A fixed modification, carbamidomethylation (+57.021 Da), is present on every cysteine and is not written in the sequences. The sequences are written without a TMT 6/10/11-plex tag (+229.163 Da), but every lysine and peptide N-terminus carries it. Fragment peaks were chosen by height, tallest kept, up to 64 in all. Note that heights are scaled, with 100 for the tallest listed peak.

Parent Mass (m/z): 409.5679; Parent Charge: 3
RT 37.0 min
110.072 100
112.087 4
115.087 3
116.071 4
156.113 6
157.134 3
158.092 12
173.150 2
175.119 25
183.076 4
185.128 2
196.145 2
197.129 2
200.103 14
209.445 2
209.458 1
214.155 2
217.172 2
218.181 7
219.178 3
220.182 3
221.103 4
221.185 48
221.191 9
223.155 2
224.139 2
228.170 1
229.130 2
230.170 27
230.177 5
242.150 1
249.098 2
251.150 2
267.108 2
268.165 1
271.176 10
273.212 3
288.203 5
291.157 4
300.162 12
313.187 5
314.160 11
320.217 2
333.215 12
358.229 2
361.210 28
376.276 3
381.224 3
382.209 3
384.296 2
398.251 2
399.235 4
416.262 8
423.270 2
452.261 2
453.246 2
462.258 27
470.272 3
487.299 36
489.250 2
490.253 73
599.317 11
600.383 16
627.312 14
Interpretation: MEHLAQLR
Confidence: 0.99
Modifications: only the fixed ones | Formula: C50[13C]4H92N15[15N]O14S | Theoretical neutral mass: 1225.6804 Da | Error: +1.2 ppm | Bond coverage: 7 of 7 | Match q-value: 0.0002 | Neutral mass: 1225.682 Da | Residues whose order the peaks leave open: none
Assignments:
110.072 → imm(H)
112.087 → imm(R-NH3)
157.134 → int. LA-CO
158.092 → y(1)-NH3
175.119 → y(1)
185.128 → int. LA
200.103 → int. AQ
214.155 → int. QL-CO
223.155 → int. HL-CO
230.170 → whole tag
242.150 → int. QL
249.098 → int. EH-H2O
251.150 → int. HL
267.108 → int. EH
271.176 → y(2)-NH3
288.203 → y(2)
313.187 → int. LAQ
314.160 → b(3)^2+
333.215 → a(1)
361.210 → b(1)
398.251 → y(3)-H2O
399.235 → y(3)-NH3
416.262 → y(3)
462.258 → a(2)
470.272 → y(4)-NH3
487.299 → y(4)
490.253 → b(2)
599.317 → a(3)
600.383 → y(5)
627.312 → b(3)

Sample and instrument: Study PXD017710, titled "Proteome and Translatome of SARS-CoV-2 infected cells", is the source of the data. This one is from Homo sapiens. Recorded for this sample: run type: fraction series; material: cells; fraction: 5. Proteins were cut into peptides with trypsin. Fragmentation: HCD; instrument: Q Exactive HF.